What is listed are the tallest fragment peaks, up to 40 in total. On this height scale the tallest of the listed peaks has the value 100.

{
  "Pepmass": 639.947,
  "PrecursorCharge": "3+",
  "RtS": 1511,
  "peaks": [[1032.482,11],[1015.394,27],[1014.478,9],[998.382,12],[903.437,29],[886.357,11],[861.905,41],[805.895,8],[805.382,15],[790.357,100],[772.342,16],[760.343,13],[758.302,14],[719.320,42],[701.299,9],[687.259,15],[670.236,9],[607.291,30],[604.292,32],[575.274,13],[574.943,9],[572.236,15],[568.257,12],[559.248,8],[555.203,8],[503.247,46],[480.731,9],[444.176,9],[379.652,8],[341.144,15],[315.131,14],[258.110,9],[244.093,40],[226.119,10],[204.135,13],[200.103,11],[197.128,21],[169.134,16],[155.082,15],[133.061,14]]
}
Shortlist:
  DQAQEDAQEIADTPSGDK | 98%
Modifications: none
Intensity explained: 68%
Bonds covered: 11 of 17
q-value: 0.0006
Protein match: Annexin (Anxa6, A0A8I5ZMD4)
Protein positions: 599-616
Organism: Rattus norvegicus
Assigned peaks:
200.10,QA internal
244.09,b2
258.11,QE internal
315.13,b3
444.18,AQED internal
503.25,y5
555.20,b5-NH3
572.24,b5
604.29,y6
607.29,y12-H2O++
670.24,b6-NH3
687.26,b6
701.30,y7-H2O
719.32,y7
758.30,b7
772.34,y8-H2O
790.36,y8
886.36,b8
903.44,y9
998.38,b9-NH3
1014.48,y10-H2O
1015.39,b9
1032.48,y10

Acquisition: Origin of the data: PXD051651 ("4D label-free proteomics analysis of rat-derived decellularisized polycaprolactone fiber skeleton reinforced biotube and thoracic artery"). Sampled organism(s): Rattus norvegicus. Sample conditions: material: decellularized polycaprolactone fiber reinforced biotube. Digestion of the proteins employed trypsin. The mass spectrometer used was Orbitrap Fusion, with HCD as the fragmentation method.